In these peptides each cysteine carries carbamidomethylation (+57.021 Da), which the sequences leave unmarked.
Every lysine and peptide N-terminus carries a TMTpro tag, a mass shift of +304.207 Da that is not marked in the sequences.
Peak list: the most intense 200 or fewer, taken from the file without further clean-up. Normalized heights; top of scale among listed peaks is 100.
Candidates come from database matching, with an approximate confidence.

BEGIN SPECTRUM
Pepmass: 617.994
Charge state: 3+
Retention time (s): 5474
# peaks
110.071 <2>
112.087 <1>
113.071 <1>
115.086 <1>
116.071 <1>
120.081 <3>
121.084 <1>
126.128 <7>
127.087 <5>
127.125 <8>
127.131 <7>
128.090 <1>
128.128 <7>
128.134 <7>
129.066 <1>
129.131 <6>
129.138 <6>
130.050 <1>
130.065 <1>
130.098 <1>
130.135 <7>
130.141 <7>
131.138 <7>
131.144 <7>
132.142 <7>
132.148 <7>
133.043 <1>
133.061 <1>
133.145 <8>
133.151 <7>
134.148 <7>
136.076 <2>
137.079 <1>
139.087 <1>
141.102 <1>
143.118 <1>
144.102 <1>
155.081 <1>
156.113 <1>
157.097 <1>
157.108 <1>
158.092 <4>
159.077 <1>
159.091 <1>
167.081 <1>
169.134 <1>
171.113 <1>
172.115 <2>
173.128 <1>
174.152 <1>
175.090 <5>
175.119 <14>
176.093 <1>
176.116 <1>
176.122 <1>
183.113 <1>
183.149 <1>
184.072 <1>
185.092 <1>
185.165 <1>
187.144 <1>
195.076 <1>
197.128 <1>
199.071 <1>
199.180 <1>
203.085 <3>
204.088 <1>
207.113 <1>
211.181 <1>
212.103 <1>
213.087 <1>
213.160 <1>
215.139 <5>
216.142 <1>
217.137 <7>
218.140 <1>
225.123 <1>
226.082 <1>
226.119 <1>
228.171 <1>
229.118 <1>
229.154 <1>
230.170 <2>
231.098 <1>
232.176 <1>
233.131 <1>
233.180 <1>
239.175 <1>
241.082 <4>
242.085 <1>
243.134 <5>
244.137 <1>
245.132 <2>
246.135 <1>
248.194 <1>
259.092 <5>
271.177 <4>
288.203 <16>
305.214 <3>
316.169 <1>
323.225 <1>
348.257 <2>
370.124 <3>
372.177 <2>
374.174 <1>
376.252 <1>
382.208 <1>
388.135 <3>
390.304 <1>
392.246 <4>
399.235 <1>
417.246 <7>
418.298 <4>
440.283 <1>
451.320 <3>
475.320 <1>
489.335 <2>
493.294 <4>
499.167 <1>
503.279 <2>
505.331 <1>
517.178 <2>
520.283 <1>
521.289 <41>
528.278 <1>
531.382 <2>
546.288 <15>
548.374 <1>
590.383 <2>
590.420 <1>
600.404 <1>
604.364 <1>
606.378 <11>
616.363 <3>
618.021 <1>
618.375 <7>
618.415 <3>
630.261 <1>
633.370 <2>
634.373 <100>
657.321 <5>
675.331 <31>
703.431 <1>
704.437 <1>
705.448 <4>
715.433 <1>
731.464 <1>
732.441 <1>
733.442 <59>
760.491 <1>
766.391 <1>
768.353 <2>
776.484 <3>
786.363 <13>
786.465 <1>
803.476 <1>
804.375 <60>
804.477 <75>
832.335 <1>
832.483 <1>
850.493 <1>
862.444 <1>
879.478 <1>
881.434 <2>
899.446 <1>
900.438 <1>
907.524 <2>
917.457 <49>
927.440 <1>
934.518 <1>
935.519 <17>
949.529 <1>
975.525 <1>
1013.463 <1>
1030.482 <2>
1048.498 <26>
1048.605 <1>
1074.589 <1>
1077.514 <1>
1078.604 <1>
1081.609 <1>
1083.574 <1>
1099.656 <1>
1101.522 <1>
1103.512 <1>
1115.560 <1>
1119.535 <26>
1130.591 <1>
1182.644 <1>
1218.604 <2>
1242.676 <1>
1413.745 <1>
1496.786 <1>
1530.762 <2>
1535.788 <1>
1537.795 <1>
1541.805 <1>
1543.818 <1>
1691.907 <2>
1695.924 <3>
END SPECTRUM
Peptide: SELVAMLEEEELR
ID confidence: near certain
Modifications: only the fixed ones
Molecular formula: C73[13C]7H135N17[15N]2O28S
Matched intensity: 87%
Source protein: ADP-ribosylation factor-like protein 1 (Arl1, P61212)
Position in protein: 105-117
Protein's organism: Rattus norvegicus
Precursor neutral mass: 1850.960 Da
Order taken from the database: none
Labelled peaks:
112.09: imm R-NH3
126.13: reporter
127.13: reporter
127.13: reporter
128.13: reporter
128.13: reporter
129.13: reporter
129.14: reporter
130.14: reporter
130.14: reporter
131.14: reporter
131.14: reporter
132.14: reporter
132.15: reporter
133.15: reporter
133.15: reporter
134.15: reporter
143.12: VA-CO internal
157.11: y1-H2O
158.09: y1-NH3
171.11: VA internal
175.09: AM-CO internal
175.12: y1
176.09: AM-CO internal iso1
176.12: y1 iso1
185.17: LV-CO internal
203.09: AM internal
204.09: AM internal iso1
213.16: LV internal
215.14: EL-CO internal
216.14: EL-CO internal iso1
217.14: ML-CO internal
218.14: ML-CO internal iso1
225.12: EL-H2O internal
231.10: EE-CO internal
241.08: EE-H2O internal
242.09: EE-H2O internal iso1
243.13: EL internal
244.14: EL internal iso1
245.13: ML internal
246.14: ML internal iso1
259.09: EE internal
271.18: y2-NH3
288.20: y2
305.21: whole tag
316.17: AML internal
370.12: EEE-H2O internal
372.18: LEE internal
374.17: MLE internal
388.14: EEE internal
392.25: b1
399.24: y3-H2O
417.25: y3
493.29: a2
503.28: b2-H2O
517.18: EEEE internal
521.29: b2
528.28: y4-H2O
546.29: y4
606.38: a3
616.36: b3-H2O
634.37: b3
657.32: y5-H2O
675.33: y5
705.45: a4
715.43: b4-H2O
733.44: b4
776.48: a5
786.36: y6-H2O
786.47: b5-H2O
804.38: y6
804.48: b5
899.45: y7-H2O
900.44: y7-NH3
907.52: a6
917.46: y7
935.52: b6
1030.48: y8-H2O
1048.50: y8
1048.61: b7
1101.52: y9-H2O
1119.54: y9
1218.60: y10

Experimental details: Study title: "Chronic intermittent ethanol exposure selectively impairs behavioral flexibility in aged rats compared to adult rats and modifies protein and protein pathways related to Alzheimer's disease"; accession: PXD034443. Taxon: Rattus norvegicus. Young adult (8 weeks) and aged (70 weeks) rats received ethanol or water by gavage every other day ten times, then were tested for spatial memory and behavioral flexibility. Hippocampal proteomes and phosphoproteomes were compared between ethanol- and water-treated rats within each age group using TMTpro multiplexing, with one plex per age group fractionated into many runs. Sample conditions: material: hippocampus; time: young adult (8 weeks old at start); tmt mix: ethanol gavage and water gavage rats; fraction: 14. The digestion used trypsin. Spectra were acquired on Q Exactive HF.